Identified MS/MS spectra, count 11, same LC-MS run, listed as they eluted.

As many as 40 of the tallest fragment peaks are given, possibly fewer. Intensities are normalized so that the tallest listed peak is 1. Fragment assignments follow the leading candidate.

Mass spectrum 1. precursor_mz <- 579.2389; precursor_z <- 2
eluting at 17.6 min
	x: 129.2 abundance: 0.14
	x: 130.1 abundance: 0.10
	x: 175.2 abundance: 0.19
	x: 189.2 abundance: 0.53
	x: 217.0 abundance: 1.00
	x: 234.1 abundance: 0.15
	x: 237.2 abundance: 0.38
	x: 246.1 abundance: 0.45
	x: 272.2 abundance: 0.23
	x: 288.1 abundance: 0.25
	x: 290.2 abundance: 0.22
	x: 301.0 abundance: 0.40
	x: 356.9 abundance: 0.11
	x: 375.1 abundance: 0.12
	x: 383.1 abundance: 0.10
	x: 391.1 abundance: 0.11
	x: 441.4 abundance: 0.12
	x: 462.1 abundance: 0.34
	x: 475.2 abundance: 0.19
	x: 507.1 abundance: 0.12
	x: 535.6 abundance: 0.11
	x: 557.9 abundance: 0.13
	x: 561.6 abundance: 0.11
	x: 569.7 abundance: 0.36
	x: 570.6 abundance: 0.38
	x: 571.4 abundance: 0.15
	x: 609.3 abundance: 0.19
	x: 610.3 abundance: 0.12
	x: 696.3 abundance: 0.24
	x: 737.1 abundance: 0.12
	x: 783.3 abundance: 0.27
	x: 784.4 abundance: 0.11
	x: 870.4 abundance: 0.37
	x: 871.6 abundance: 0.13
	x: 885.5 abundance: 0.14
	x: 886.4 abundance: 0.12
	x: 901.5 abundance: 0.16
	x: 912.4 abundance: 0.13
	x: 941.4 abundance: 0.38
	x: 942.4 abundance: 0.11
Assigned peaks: y1 at 175.2; y2 at 290.2; y5 at 609.3; y7 at 783.3; y8 at 870.4; y9 at 941.4; y10++ at 535.6; b2 at 217.0; b3 at 288.1; b4 at 375.1; y2-H2O at 272.2; a2 at 189.2; b5 or y4 at 462.1; y6 or b7 at 696.3; prec-H2O++ at 570.6; y7 13C at 784.4; y9 13C at 942.4
Match: SEASSSFGDDR
Match probability: 99%
Next best: none
Calculated mass: 1156.4633 Da | Precursor mass error: -0.0 ppm | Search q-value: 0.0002 | Measured neutral mass: 1156.463 Da

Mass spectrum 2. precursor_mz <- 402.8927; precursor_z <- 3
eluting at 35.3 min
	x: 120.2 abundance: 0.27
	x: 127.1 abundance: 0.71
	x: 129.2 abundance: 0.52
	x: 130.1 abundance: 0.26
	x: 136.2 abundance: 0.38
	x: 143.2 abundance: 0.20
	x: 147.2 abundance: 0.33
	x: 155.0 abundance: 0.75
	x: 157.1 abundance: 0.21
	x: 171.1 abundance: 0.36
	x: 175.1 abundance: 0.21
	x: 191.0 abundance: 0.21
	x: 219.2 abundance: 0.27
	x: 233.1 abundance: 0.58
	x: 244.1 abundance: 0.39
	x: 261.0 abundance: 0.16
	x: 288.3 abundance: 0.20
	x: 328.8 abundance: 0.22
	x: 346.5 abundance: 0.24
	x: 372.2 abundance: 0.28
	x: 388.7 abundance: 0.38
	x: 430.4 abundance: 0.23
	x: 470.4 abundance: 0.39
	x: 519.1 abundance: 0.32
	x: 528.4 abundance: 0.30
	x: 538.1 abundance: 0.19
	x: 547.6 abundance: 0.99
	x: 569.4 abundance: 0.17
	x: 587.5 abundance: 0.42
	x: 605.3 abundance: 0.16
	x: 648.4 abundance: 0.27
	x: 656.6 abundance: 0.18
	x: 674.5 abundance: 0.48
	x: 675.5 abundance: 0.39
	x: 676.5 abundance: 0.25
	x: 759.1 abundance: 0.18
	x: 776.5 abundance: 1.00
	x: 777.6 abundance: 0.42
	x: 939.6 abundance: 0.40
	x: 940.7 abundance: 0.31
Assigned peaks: y1 at 147.2; y4 at 372.2; y5 at 528.4; y7 at 776.5; y7++ at 388.7; y8 at 939.6; y8++ at 470.4; y9++ at 519.1; y9+++ at 346.5; y10++ at 547.6; b2 at 171.1; y1-H2O at 129.2; a2 at 143.2; F immonium at 120.2; Y immonium at 136.2; y7 13C at 777.6
Match: IGPYTFRPGAK
Match probability: 99%
Next best: none
Calculated mass: 1205.6557 Da | Precursor mass error: +0.5 ppm | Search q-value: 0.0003 | Species: Methylorubrum extorquens | Measured neutral mass: 1205.656 Da

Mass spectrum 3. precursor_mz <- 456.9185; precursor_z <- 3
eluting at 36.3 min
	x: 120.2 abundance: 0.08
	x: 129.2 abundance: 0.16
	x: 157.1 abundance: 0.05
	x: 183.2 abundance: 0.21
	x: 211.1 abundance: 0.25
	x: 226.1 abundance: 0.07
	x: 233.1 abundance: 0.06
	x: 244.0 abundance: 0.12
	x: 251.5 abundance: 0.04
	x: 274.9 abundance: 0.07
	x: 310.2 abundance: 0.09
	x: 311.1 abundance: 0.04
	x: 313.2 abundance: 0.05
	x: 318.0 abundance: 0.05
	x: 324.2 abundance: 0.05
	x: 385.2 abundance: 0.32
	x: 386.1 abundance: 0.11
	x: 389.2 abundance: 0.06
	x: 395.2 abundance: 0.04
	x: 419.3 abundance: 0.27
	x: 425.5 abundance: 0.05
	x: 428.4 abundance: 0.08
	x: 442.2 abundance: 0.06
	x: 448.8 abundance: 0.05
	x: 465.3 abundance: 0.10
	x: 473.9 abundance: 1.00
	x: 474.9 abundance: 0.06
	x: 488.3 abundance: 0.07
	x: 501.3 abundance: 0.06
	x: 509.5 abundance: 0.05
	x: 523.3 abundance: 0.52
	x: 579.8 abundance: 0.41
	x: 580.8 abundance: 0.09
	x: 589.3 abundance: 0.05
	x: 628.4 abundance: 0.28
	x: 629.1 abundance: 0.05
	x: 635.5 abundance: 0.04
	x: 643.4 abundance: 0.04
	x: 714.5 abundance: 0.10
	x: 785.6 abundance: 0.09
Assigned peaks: y4++ at 274.9; y7++ at 425.5; y8++ at 473.9; y9++ at 523.3; y10++ at 579.8; y11++ at 628.4; y11+++ at 419.3; b2 at 211.1; b3 at 324.2; y2-H2O at 313.2; a2 at 183.2
Match: LPLVPATEGC[+57.0215]RR
Match probability: 99%
Next best: none
Calculated mass: 1367.7344 Da | Precursor mass error: -0.5 ppm | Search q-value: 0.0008 | Species: Methylorubrum extorquens | Measured neutral mass: 1367.734 Da

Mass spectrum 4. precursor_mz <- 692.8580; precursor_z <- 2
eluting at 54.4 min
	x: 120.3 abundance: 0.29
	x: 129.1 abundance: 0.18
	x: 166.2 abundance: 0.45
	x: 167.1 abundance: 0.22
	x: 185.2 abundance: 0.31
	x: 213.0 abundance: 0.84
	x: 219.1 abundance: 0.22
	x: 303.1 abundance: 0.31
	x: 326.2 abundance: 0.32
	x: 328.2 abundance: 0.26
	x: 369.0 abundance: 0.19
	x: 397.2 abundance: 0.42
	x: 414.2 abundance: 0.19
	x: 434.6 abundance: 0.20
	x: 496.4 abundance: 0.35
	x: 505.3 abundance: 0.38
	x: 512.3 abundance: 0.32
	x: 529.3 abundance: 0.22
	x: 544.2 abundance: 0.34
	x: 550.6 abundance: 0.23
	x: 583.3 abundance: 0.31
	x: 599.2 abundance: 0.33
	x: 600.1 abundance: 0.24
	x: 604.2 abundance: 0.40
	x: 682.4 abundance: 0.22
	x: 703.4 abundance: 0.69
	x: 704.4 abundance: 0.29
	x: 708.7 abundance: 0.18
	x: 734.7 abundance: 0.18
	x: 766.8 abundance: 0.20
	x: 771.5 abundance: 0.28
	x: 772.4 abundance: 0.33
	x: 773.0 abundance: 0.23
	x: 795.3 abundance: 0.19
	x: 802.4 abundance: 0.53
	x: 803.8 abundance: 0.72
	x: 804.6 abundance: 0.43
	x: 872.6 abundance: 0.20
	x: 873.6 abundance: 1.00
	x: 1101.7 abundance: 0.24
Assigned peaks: y2 at 303.1; y4 at 505.3; y5 at 604.2; y6 at 703.4; y7 at 802.4; y8 at 873.6; y10 at 1101.7; b5 at 512.3; b6 at 583.3; b7 at 682.4; y6 13C at 704.4
Match: ADPDIAVVVSDQR
Match probability: 99%
Next best: none
Calculated mass: 1383.6994 Da | Precursor mass error: +1.5 ppm | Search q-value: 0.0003 | Measured neutral mass: 1383.701 Da

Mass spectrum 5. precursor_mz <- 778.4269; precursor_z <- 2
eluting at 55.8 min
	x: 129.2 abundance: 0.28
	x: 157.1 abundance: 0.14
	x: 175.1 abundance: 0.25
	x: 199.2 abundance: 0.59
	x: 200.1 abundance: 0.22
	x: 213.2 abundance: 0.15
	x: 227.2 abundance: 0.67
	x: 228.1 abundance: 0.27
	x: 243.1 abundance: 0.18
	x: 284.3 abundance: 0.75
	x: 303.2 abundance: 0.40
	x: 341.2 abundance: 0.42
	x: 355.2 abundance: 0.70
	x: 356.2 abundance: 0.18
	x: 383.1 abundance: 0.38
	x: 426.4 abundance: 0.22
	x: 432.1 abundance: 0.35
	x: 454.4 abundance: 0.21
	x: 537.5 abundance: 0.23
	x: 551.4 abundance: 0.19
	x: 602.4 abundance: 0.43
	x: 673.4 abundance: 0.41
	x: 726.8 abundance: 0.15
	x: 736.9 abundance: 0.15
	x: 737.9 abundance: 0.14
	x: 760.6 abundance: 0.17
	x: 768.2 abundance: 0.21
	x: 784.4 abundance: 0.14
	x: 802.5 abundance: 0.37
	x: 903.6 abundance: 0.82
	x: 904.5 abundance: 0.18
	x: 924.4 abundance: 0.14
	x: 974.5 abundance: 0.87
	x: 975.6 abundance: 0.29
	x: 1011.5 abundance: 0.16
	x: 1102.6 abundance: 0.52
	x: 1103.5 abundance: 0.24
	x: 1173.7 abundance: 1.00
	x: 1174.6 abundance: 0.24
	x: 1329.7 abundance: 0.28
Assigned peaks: y1 at 175.1; y2 at 303.2; y3 at 432.1; y5 at 602.4; y6 at 673.4; y7 at 802.5; y8 at 903.6; y9 at 974.5; y10 at 1102.6; y11 at 1173.7; y13 at 1329.7; b2 at 227.2; b3 at 284.3; b4 at 383.1; b5 at 454.4; b11 at 1011.5; y1-H2O at 157.1; y7-H2O at 784.4; a2 at 199.2; a5 at 426.4; y8 13C at 904.5; y9 13C at 975.6; y10 13C at 1103.5; y11 13C at 1174.6
Match: LLGVAQATEAGIEQR
Match probability: 99%
Next best: none
Calculated mass: 1554.8366 Da | Precursor mass error: +1.7 ppm | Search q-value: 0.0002 | Measured neutral mass: 1554.839 Da

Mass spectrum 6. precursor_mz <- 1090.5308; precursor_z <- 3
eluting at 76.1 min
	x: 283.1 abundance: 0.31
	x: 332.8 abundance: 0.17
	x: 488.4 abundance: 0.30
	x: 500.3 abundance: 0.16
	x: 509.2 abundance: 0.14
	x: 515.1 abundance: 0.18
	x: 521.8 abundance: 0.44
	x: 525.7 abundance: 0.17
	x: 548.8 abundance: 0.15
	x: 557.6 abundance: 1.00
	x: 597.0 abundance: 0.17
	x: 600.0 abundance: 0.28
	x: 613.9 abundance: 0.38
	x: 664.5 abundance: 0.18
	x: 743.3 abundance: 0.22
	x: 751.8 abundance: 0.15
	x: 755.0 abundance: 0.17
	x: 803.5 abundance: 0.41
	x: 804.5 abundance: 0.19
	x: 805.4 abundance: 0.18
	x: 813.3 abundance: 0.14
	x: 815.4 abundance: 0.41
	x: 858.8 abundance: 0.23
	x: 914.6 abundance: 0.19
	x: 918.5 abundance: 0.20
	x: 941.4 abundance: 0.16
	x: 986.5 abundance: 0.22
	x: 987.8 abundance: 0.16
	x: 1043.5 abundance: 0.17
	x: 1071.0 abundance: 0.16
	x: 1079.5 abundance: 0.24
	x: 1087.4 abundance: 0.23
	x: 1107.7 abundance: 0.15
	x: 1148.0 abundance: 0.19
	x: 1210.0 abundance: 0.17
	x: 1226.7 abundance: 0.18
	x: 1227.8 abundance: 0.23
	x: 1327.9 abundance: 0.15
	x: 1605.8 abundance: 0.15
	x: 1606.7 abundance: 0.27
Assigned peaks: y4 at 488.4; y7 at 743.3; y10 at 986.5; y15++ at 755.0; y16 at 1605.8; y16++ at 803.5; y20++ at 1079.5; b4 at 500.3; b7 at 815.4; b8 at 914.6; b9++ at 521.8; b10++ at 557.6; b11 at 1226.7; b11++ at 613.9; y8 or y17-H2O++ at 858.8
Match: C[+57.0215]PNKDAEVQAIFYQPNSGYTGADGVVVEIK
Match probability: 90%
Next best: none
Calculated mass: 3268.5710 Da | Precursor mass error: -0.1 ppm | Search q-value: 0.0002 | Species: Methylorubrum extorquens | Measured neutral mass: 3268.571 Da

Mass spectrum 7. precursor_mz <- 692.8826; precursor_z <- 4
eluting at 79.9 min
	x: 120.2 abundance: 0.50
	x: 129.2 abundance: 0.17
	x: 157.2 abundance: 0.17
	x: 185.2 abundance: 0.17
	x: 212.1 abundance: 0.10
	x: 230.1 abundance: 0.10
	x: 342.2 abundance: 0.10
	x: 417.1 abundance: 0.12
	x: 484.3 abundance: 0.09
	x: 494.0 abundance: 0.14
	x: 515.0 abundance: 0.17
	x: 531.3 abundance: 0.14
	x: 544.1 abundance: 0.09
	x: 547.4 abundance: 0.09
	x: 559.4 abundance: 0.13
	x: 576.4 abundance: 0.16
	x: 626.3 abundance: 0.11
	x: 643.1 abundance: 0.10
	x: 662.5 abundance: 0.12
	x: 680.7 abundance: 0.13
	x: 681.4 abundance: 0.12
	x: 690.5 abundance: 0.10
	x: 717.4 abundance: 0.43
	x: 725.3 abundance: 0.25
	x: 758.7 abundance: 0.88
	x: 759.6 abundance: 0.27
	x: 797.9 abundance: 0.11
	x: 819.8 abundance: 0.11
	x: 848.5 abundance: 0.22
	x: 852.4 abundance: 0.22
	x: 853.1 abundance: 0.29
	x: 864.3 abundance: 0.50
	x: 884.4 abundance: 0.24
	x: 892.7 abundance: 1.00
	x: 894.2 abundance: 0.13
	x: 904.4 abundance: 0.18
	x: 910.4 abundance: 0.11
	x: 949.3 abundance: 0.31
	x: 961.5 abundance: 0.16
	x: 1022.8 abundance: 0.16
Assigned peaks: y8 at 904.4; y13++ at 681.4; y15++ at 758.7; y16+++ at 544.1; y17++ at 864.3; y17+++ at 576.4; y18++ at 892.7; y19++ at 949.3; y20++ at 1022.8; b2 at 185.2; b7 at 626.3; b8 at 725.3; b21++ at 961.5; a2 at 157.2; F immonium at 120.2
Match: ALAEAGIVFIGPNPGAIAAMGDKIESKK
Match probability: 90%
Next best: none
Calculated mass: 2767.4942 Da | Precursor mass error: +2.5 ppm | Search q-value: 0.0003 | Measured neutral mass: 2767.501 Da

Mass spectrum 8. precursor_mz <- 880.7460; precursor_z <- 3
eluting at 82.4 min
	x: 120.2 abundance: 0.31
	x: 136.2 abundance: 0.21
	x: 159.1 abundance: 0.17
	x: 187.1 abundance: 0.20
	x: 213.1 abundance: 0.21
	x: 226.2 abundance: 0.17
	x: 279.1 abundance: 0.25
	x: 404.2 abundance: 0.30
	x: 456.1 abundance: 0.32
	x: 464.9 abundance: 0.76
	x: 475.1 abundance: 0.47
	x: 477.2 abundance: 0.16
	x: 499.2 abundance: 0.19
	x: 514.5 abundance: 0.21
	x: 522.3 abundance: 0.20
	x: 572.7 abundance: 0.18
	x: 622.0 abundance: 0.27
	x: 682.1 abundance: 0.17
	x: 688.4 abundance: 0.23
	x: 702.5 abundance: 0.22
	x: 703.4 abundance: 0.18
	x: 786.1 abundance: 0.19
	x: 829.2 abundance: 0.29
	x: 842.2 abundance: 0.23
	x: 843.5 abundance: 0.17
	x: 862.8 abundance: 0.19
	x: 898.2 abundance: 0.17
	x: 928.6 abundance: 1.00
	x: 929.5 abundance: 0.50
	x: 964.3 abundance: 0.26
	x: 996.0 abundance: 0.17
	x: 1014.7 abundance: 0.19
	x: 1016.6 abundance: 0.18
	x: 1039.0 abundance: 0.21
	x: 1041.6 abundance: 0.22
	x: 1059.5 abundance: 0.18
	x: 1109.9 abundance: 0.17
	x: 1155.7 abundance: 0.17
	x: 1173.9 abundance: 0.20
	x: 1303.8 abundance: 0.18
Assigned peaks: y3 at 404.2; y4 at 475.1; y6 at 702.5; y8 at 928.6; y8++ at 464.9; y14++ at 842.2; b2 at 159.1; b5 at 522.3; b8 at 843.5; b10 at 1059.5; b10-H2O at 1041.6; F immonium at 120.2; Y immonium at 136.2; y8 13C at 929.5
Match: TGAEYAHLDTIFDYDPENLATQR
Match probability: 90%
Next best: none
Calculated mass: 2639.2140 Da | Precursor mass error: +0.8 ppm | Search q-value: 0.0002 | Measured neutral mass: 2639.216 Da

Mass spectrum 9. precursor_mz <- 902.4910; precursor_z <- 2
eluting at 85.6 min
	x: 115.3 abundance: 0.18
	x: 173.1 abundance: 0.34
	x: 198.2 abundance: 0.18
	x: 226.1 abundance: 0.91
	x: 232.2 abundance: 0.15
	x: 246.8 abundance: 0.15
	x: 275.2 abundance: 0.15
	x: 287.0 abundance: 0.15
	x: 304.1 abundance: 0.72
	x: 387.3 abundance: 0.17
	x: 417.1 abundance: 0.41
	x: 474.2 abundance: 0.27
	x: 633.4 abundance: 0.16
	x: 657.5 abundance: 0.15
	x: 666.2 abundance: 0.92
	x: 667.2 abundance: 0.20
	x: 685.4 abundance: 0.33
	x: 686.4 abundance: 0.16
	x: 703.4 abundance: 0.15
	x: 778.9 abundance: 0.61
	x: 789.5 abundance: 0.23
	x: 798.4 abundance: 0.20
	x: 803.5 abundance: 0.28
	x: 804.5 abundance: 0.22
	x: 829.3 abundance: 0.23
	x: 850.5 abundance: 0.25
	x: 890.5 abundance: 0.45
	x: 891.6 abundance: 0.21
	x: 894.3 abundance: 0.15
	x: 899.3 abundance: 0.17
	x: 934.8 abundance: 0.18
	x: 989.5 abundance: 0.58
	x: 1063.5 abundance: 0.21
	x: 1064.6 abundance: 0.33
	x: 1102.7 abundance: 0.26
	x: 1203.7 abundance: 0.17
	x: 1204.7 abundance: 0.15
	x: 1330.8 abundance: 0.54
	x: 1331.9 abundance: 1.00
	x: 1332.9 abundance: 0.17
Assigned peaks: y6 at 633.4; y8 at 803.5; y10 at 1063.5; y13 at 1330.8; y13++ at 666.2; y15++ at 778.9; y16++ at 829.3; b4 at 474.2; prec-NH3++ at 894.3
Match: FTPQPGIFLGLTTAANR
Match probability: 90%
Next best: none
Calculated mass: 1802.9679 Da | Precursor mass error: -0.3 ppm | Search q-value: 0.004 | Species: Methylorubrum extorquens | Measured neutral mass: 1802.967 Da

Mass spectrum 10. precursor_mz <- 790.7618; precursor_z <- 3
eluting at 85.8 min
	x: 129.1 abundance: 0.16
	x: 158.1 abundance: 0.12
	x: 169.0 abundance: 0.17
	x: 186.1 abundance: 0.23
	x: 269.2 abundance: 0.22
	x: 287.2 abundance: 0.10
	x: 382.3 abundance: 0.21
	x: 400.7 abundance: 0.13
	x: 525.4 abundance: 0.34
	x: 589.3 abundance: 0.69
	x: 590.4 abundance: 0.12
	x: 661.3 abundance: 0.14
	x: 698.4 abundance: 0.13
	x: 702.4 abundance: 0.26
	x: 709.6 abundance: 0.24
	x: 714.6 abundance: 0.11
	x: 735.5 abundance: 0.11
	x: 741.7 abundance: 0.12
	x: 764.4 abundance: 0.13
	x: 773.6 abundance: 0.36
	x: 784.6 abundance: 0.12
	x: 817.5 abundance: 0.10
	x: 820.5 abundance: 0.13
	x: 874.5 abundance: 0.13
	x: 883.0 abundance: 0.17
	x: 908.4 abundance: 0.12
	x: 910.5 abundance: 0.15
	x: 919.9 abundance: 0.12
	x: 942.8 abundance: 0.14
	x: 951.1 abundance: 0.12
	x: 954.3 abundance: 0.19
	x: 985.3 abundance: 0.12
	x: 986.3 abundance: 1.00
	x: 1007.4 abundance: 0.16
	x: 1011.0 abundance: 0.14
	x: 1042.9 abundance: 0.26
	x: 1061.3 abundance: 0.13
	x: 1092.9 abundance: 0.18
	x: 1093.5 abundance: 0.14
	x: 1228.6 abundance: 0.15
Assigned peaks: y5 at 589.3; y6 at 702.4; y7 at 773.6; y11 at 1228.6; y13++ at 735.5; y14++ at 764.4; y15++ at 820.5; y17++ at 942.8; y19++ at 1042.9; y20++ at 1092.9; b2 at 186.1; b3 at 287.2; b2-NH3 at 169.0; b3-H2O at 269.2; b4-H2O at 382.3; b20-H2O++ at 1061.3; a2 or y1-NH3 at 158.1; y18++ or y9 at 986.3; y5 13C at 590.4
Match: GQTISEDLGIKLENVALPM[+15.9949]LGR
Match probability: 99%
Next best: none
Calculated mass: 2369.2624 Da | Precursor mass error: +0.5 ppm | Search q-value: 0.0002 | Measured neutral mass: 2369.264 Da

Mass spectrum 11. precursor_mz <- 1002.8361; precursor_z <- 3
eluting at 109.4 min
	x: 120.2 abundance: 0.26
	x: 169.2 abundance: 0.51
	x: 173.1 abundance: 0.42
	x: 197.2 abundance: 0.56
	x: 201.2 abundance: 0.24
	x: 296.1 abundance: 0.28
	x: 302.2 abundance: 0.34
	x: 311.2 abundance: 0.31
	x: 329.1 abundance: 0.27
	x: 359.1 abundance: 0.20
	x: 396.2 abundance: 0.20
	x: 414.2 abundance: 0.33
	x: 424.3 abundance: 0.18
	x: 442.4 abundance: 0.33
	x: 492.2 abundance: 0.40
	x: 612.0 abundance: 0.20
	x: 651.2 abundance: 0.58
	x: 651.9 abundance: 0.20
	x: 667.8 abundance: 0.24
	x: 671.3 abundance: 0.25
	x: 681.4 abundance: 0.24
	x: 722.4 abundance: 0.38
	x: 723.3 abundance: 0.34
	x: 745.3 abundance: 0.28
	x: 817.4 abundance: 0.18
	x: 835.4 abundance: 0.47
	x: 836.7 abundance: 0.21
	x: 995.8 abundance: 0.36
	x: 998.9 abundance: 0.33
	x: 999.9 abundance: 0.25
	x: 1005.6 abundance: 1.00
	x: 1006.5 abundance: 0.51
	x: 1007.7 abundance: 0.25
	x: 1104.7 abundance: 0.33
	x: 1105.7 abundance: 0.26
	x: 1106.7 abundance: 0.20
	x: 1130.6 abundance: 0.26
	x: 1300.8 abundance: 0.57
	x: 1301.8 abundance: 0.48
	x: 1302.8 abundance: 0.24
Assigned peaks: y3 at 492.2; y5 at 722.4; y6 at 835.4; y8 at 1005.6; y9 at 1104.7; y11 at 1300.8; y11++ at 651.2; b2 at 201.2; b5 at 442.4; b12 at 1130.6; b14++ at 667.8; y6-H2O at 817.4; b5-H2O at 424.3; b8-H2O at 681.4; a2 at 173.1; b4-H2O or y4++ at 311.2; F immonium at 120.2; y8 13C at 1006.5; y9 13C at 1105.7; y11 13C at 1301.8
Match: SLAGIEGANSTEFGATAEPVVGLLTEWMR
Match probability: 90%
Next best: none
Calculated mass: 3005.4804 Da | Precursor mass error: +2.0 ppm | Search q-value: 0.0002 | Species: Methylorubrum extorquens | Measured neutral mass: 3005.486 Da

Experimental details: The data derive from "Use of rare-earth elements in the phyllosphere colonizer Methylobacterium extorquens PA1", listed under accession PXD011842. The sample derives from Methylorubrum extorquens PA1. Cells lysed in 8 M urea by sonication, reduced with TCEP, alkylated with iodoacetamide, trypsin-digested, C18-desalted; nanoLC on a 50 cm EASY-Spray C18 column, Orbitrap Fusion DDA top-speed with HCD and ion-trap MS2. Experimental condition: strain: PA1; material: bacterial cells. Proteins were subjected to digestion with trypsin. Instrument: Orbitrap Fusion, HCD. Fragment masses are of low resolution, good to about 0.5 m/z.